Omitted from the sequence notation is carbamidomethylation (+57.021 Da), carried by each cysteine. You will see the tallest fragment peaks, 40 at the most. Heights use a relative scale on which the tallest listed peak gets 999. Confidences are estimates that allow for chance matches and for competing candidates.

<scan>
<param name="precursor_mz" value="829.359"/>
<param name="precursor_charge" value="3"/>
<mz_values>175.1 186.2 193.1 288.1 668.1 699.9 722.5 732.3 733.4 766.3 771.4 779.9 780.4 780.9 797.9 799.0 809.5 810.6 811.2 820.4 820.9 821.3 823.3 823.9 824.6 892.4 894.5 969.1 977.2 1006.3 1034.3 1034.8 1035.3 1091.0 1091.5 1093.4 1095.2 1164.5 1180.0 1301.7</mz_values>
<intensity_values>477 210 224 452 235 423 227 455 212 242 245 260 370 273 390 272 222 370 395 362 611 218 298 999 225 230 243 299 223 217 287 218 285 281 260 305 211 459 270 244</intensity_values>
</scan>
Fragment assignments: y1 +R 175.1; y5 732.3; y6 +C 892.4; y7 +N 1006.3; y8 +S 1093.4; y9 +A 1164.5; y16^2+ 977.2; y17^2+ +D 1034.3; y18^2+ +L 1091.0; y20^3+ +TF 810.6; b15^2+ 797.9; b3-H2O 288.1; y5 iso1 733.4
Assignment: GTFLDDTGKCVQASNCPCYHR [confident]
Calculated mass: 2485.0573 Da
Explained intensity: 34%
Source protein: Mucin-5AC (MUC5AC, P98088)
Protein positions: 746-766
Precursor neutral mass: 2485.055 Da
Residues the ladder does not order: T2-F3, D6-Q12, P17-H20

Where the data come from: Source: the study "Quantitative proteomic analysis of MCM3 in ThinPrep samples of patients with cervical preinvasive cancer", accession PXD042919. Sample: Homo sapiens. Sample conditions: material: cervical cytology cells (ThinPrep liquid-based sample); method: Orbitrap Fusion, DDA. Enzyme: trypsin. MS2 resolution: low (0.5 m/z tolerance).